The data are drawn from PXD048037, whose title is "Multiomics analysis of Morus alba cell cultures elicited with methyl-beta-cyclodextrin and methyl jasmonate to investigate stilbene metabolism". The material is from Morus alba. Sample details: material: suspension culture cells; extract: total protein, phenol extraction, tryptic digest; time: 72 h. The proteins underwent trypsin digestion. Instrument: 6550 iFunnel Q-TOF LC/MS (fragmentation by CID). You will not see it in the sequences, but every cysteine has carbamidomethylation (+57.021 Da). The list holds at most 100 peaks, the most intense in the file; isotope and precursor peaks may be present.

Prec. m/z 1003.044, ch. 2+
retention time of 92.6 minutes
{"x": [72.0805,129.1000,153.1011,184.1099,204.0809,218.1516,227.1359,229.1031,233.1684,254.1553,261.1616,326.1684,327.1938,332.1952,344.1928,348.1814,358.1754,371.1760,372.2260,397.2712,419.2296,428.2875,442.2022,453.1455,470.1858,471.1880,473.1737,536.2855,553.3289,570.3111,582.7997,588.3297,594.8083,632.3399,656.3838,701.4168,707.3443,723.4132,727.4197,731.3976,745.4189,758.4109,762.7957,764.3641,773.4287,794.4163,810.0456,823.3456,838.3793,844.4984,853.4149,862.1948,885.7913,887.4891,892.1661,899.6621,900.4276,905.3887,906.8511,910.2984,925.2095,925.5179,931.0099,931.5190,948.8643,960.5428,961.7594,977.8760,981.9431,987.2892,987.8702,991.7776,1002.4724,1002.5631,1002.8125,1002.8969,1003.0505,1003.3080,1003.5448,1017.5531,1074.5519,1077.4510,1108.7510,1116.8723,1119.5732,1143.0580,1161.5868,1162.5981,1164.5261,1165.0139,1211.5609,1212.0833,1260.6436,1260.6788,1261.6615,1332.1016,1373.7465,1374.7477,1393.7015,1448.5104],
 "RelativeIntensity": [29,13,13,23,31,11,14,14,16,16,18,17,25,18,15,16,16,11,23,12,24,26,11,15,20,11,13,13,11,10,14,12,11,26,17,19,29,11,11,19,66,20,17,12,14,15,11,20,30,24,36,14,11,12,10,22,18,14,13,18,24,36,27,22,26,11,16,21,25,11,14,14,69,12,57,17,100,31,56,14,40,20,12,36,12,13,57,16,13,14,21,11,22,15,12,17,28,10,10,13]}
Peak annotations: 218.1516 is y2; 588.3297 is y6; 701.4168 is y7; 1017.5531 is y10; 1074.5519 is y11; 1161.5868 is y12; 1260.6788 is y13; 1373.7465 is y14; 261.1616 is b2; 332.1952 is b3; 419.2296 is b4; 632.3399 is b6; 745.4189 is b7; 844.4984 is b8; 1119.5732 is b11; 727.4197 is b7-H2O; 233.1684 is a2; 1003.0505 is prec++; 72.0805 is Imm-V; 1003.5448 is prec++ isotope; 1162.5981 is y12 isotope; 1374.7477 is y14 isotope
Candidate: LFASNVLVSGMQGLGAEIAK
Reliability: 99%
Elemental formula: C89H149N23O27S | Bonds covered: 12 of 19 | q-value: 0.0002 | Neutral mass: 2004.073 Da | Order taken from the database: L1-F2, N5-V6, Q12-G13, G15-I18, A19-K20